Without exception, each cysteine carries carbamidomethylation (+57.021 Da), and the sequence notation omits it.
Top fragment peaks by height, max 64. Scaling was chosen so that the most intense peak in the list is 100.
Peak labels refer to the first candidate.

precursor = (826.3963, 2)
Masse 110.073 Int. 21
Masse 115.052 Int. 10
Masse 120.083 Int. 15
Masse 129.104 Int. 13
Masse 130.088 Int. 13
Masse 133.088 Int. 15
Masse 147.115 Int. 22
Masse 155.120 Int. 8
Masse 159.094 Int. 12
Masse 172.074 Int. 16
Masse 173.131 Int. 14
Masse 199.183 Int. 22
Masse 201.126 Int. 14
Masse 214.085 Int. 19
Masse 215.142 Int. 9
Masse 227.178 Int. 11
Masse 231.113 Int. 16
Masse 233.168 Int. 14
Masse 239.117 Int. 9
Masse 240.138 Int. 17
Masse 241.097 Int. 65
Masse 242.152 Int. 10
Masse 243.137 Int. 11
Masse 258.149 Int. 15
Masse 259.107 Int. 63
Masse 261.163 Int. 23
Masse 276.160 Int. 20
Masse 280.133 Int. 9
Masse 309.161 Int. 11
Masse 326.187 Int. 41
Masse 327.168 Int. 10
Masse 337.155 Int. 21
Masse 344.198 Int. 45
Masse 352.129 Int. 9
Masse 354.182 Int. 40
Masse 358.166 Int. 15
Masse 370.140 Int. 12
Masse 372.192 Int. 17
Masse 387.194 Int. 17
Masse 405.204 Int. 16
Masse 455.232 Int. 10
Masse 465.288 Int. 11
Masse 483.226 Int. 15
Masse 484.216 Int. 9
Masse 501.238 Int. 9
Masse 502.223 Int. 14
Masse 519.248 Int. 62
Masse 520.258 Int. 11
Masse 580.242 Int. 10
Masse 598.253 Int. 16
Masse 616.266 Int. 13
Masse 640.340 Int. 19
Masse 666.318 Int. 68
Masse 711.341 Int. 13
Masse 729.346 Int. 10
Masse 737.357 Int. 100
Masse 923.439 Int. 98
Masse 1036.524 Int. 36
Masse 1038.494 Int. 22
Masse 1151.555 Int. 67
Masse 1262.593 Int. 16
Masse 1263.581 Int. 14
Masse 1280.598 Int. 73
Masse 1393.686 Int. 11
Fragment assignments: b2 = 115.052, imm(F) = 120.083, y1-H2O = 129.104, y1-NH3 = 130.088, y1 = 147.115, imm(W) = 159.094, b3 = 172.074, int. SI-CO = 173.131, int. SI = 201.126, int. IE-CO = 215.142, a4 = 231.113, b4-H2O = 241.097, int. IE = 243.137, y2-H2O = 258.149, b4 = 259.107, y2 = 276.160, a5 = 344.198, b5-H2O = 354.182, int. IED = 358.166, b5 = 372.192, y3-H2O = 387.194, y3 = 405.204, b6-H2O = 483.226, b6 = 501.238, y4-NH3 = 502.223, y4 = 519.248, b7-H2O = 598.253, b7 = 616.266, y5 = 666.318, b8-H2O = 711.341, b8 = 729.346, y6 = 737.357, y7 = 923.439, y8 = 1036.524, y9 = 1151.555, y10-H2O = 1262.593, y10-NH3 = 1263.581, y10 = 1280.598, y11 = 1393.686
Possible sequences:
  GGGSIEDLWAFNEEK 99%
PTMs: none | Molecular formula: C73H106N18O26 | Monoisotopic mass: 1650.7526 Da | Error: +15.4 ppm | Share of listed intensity explained: 75% | Backbone bonds with an ion: 13 of 14 | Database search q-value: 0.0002 | Protein match: Exodeoxyribonuclease 7 large subunit (xseA, A0A291KHF5) | Protein's organism: Brochothrix thermosphacta

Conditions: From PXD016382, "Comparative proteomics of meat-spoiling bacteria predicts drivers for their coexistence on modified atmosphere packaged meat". Sample conditions: material: bacterial cells; medium: meat simulation medium; time: exponential growth phase. Protein cleavage by trypsin. Mass spectrometer: Q Exactive HF-X. Fragmentation method: HCD.